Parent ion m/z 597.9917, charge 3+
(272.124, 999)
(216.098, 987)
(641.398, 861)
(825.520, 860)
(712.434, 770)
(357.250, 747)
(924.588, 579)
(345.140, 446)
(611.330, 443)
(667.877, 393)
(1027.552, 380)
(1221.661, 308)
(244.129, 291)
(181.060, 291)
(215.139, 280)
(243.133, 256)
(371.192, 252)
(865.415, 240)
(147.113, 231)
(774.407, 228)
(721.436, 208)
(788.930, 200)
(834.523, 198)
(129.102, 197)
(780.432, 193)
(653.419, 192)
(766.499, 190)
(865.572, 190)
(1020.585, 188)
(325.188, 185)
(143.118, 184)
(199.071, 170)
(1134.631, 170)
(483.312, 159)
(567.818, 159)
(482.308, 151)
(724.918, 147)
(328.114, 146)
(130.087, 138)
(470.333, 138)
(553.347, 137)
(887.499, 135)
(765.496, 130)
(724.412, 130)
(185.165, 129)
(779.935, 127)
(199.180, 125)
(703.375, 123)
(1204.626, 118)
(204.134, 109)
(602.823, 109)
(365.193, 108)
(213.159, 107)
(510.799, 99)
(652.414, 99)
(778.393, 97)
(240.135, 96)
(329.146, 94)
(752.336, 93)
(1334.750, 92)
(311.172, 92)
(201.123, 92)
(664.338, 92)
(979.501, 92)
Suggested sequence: SQELLSNGELNHLPLK
Probability: 99%
Chemical formula: C78H130N22O26
Source protein: Nucleolar transcription factor 1 (UBTF, P17480)
Residues: 579-594
Species: Homo sapiens
Ions assigned:
y1: 147.113
y3: 357.250
y4: 470.333
y6: 721.436
y7: 834.523
y9: 1020.585
y9²⁺: 510.799
y10: 1134.631
y10²⁺: 567.818
y11: 1221.661
y11²⁺: 611.330
y12: 1334.750
y12²⁺: 667.877
y13²⁺: 724.412
y14²⁺: 788.930
b2: 216.098
b3: 345.140
y1-H2O: 129.102
y1-NH3: 130.087
y11-NH3: 1204.626
y11-NH3²⁺: 602.823
y14-H2O²⁺: 779.935
y14-NH3²⁺: 780.432
b2-NH3: 199.071
b3-NH3: 328.114
int. LNH: 365.193
int. QEL: 371.192
y13²⁺ 13C: 724.918

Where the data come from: The sample derives from Homo sapiens. Sample conditions: run type: fraction series; strain: Hep3B; material: cells; health: hepatocellular carcinoma; method: Q Exactive, data-dependent LC-MS/MS; fraction: fraction 6. The fragmentation method was HCD.